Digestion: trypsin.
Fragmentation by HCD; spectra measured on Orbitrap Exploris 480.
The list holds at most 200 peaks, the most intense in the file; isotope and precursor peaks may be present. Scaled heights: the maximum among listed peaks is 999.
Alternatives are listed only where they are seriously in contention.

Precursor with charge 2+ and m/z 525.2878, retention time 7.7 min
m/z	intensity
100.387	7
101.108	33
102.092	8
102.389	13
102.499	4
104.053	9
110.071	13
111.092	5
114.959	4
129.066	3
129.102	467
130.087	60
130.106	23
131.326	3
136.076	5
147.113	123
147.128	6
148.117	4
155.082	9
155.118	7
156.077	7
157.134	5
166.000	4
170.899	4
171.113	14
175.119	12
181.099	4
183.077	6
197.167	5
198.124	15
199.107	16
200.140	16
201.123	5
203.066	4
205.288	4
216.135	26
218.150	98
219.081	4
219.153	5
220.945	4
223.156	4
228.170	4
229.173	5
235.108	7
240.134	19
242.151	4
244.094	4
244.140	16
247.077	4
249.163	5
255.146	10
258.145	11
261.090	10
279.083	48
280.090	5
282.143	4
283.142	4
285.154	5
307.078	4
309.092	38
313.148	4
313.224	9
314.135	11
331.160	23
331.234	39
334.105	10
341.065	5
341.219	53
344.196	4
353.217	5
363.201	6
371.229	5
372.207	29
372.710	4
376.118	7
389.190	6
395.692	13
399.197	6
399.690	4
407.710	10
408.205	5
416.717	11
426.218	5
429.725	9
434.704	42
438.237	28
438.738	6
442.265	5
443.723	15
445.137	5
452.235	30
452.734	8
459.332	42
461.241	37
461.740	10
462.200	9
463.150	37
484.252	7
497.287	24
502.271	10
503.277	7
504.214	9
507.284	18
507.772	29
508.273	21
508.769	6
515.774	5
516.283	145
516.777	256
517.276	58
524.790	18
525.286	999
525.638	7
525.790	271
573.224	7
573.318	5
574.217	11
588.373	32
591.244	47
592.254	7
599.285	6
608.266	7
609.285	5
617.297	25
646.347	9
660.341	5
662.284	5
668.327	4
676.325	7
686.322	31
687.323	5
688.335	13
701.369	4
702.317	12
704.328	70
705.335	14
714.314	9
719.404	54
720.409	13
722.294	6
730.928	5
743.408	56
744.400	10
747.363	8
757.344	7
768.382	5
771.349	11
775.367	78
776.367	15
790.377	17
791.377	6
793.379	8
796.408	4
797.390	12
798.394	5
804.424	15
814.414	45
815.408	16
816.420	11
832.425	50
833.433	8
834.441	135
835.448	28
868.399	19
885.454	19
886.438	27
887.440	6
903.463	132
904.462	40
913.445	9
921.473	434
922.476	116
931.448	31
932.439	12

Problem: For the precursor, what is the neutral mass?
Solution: Take the m/z, subtract 1.00728, multiply what remains by 2, and you get 1048.561 Da.

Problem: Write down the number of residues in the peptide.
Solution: It contains 9 residues.

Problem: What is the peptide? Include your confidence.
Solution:
- KSDMEKLAK, probability 99%

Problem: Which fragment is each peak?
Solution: prec++ at 525.286 | y1-H2O at 129.102 | y8 at 921.473 | prec++ M+1 at 525.790 | prec-NH3++ at 516.777 | prec-H2O++ at 516.283 | y7 at 834.441 | b8 at 903.463 | y1 at 147.113 | y8 M+1 at 922.476 | y2 at 218.150 | y1-NH3 at 130.087 | prec-NH3++ M+1 at 517.276 | b7 at 832.425 | b5 at 591.244 | b7-H2O at 814.414 | y4 at 459.332 | b8 M+1 at 904.462 | y3 at 331.234 | int. SDME at 463.150 | y8++ at 461.241 | a1 at 101.108 | y5 at 588.373 | b8++ at 452.235 | y7 M+1 at 835.448 | b8-NH3 at 886.438 | b2 at 216.135 | y1-H2O M+1 at 130.106 | b3 at 331.160 | int. EK-H2O at 240.134 | b8-H2O at 885.454 | y2-H2O at 200.140 | b2-NH3 at 199.107 | b2-H2O at 198.124 | a7 at 804.424 | b8-NH3++ at 443.723 | b6-NH3 at 702.317 | b3-NH3 at 314.135 | b5-NH3 at 574.217 | b7++ at 416.717 | int. EK at 258.145 | int. SDM at 334.105 | int. ME at 261.090 | int. MEKL at 502.271 | b7-H2O++ at 407.710 | y8++ M+1 at 461.740 | b4 at 462.200 | int. DMEK at 504.214 | immonium M at 104.053 | y3-H2O at 313.224 | b7 M+1 at 833.433 | b8++ M+1 at 452.734 | int. DME at 376.118 | int. MEKL M+1 at 503.277 | b8-NH3 M+1 at 887.440 | int. EKL-H2O at 353.217 | y2 M+1 at 219.153 | y2-NH3 at 201.123 | b7-NH3++ at 408.205 | int. EKLA at 442.265 | int. EKL at 371.229 | int. DM at 247.077 | b3-H2O at 313.148 | int. DM-CO at 219.081 | int. SD at 203.066 | y1 M+1 at 148.117